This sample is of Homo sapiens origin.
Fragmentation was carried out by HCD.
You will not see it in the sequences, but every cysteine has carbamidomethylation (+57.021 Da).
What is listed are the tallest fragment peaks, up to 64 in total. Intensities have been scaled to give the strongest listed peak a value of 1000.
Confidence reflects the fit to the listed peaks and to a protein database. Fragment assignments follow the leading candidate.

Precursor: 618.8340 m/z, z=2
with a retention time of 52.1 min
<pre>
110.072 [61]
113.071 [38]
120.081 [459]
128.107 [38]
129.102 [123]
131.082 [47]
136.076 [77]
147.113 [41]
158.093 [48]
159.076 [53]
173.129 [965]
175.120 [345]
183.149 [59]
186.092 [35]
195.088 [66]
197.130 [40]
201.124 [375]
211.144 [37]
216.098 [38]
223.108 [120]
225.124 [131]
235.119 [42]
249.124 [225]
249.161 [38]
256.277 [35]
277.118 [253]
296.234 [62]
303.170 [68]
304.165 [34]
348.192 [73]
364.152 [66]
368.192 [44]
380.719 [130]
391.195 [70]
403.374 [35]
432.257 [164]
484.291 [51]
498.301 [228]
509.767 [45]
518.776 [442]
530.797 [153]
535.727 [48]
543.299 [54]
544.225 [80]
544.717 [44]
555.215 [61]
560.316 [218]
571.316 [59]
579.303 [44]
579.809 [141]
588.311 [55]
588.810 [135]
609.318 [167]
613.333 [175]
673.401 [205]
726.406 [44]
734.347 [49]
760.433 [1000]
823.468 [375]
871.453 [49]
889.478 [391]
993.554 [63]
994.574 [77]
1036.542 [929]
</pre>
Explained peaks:
m/z 175.120: y1
m/z 304.165: y2
m/z 432.257: y3
m/z 560.316: y4
m/z 673.401: y5
m/z 760.433: y6
m/z 380.719: y6^2
m/z 889.478: y7
m/z 1036.542: y8
m/z 518.776: y8^2
m/z 201.124: b2
m/z 348.192: b3
m/z 158.093: y1-NH3
m/z 509.767: y8-H2O^2
m/z 173.129: a2
m/z 249.124: internal FE-CO
m/z 277.118: internal FE
m/z 364.152: internal FES
m/z 120.081: imm. F
Shortlist:
- SIFESLQKER (secure)
Elemental formula: C54H89N15O18; Calculated mass: 1235.6510 Da; Share of listed intensity explained: 64%; Backbone bonds with an ion: 8 of 9; Protein's organism: Homo sapiens; Order not fixed by the main ion series: S1-I2